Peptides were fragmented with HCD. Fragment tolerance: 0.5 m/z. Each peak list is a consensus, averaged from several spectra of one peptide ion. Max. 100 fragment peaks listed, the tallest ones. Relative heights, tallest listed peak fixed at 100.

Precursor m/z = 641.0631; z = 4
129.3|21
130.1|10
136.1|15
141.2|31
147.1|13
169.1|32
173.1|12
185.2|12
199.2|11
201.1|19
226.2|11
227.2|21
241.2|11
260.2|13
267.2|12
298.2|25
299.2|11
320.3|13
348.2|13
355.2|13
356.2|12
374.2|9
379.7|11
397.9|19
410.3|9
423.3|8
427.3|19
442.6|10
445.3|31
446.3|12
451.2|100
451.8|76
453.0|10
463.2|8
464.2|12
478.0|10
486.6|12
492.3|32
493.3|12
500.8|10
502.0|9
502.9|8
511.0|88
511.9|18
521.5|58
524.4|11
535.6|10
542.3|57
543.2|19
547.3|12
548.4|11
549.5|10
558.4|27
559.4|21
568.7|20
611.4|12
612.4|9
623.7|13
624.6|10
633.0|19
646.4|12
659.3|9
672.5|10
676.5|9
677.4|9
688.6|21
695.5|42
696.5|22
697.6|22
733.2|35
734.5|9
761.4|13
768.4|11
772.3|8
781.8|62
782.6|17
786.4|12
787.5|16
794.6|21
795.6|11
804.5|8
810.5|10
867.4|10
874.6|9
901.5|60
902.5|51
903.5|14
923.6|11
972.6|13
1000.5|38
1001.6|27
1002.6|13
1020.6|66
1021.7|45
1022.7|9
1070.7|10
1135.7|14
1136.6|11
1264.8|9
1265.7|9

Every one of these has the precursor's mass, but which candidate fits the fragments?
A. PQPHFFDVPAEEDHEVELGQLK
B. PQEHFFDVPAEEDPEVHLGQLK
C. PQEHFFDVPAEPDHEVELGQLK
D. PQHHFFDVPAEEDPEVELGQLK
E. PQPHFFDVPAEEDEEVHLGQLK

B
Series b and y, matched ions: 14 for A, 31 for B, 22 for C, 11 for D and 17 for E.

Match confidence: firm
Fragment ions: y1+ 147.1, b2+ 226.2, y2+ 260.2, b5++ 320.3, b3+ 355.2, y4-H2O+ 427.3, y4+ 445.3, y4+ M+1 446.3, b7++ 451.2, b4+ 492.3, b4+ M+1 493.3, b8++ 500.8, y9++ 511.0, y14+++ 521.5, y5+ 558.4, a5+ 611.4, y11++ 633.0, y6+ 695.5, y6+ M+1 696.5, y12++ 697.6, y13++ 733.2, b6-H2O+ or b20+++ 768.4, y14++ 781.8, b6+ 786.4, y7+ 794.6, y7+ M+1 795.6, b7+ 901.5, y8+ 923.6, b8+ 1000.5, b8+ M+1 1001.6, y9+ 1020.6, y9+ M+1 1021.7, y10+ 1135.7, y10+ M+1 1136.6, y11+ 1264.8